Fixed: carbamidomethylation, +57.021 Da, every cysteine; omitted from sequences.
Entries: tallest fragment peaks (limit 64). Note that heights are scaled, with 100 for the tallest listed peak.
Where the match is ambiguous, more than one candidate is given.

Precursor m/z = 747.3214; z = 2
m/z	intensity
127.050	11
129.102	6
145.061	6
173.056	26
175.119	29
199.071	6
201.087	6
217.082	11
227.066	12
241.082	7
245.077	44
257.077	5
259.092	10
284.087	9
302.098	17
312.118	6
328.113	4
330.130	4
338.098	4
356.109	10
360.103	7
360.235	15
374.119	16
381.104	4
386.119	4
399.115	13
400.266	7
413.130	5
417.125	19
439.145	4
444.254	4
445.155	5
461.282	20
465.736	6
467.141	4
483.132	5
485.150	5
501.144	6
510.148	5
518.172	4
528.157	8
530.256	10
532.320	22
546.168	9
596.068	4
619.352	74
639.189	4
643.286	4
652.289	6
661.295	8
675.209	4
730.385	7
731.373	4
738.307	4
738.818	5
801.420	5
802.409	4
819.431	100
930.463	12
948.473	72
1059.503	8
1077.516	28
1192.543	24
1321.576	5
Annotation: 145.061: a(2), 173.056: b(2), 175.119: y(1), 199.071: internal ES-H2O, 201.087: internal EA, 217.082: internal ES, 227.066: internal DE-H2O, 241.082: internal EE-H2O, 245.077: internal DE, 259.092: internal EE, 284.087: b(3)-H2O, 302.098: b(3), 312.118: internal EEA-H2O, 330.130: internal EEA, 356.109: internal EDE-H2O, 360.103: internal DED, 360.235: y(3), 374.119: internal EDE, 399.115: b(4)-H2O, 417.125: b(4), 444.254: y(4)-NH3, 445.155: internal DEEA, 461.282: y(4), 465.736: y(9)-H2O 2+, 518.172: a(5), 528.157: b(5)-H2O, 530.256: y(10)-H2O 2+, 532.320: y(5), 546.168: b(5), 619.352: y(6), 652.289: y(12)-H2O 2+, 661.295: y(12) 2+, 675.209: b(6), 730.385: y(7)-H2O, 731.373: y(7)-NH3, 801.420: y(8)-H2O, 802.409: y(8)-NH3, 819.431: y(8), 930.463: y(9)-H2O, 948.473: y(9), 1059.503: y(10)-H2O, 1077.516: y(10), 1192.543: y(11), 1321.576: y(12)
Rank 1: GDEDEEAESATGKR (confidence 99%)
Modifications: none | Molecular formula: C57H92N18O29 | Monoisotopic mass: 1492.6278 Da | Backbone bonds with an ion: 10 of 13 | Protein match: Prothymosin alpha (PTMA, P06454) | Residues: 77-90 | Protein's organism: Homo sapiens | Precursor neutral mass: 1492.628 Da | Order not shown by the fragments: G1-D2, A7-E8, G12-K13

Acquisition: The sample was prepared from Homo sapiens. The data were collected using HCD fragmentation.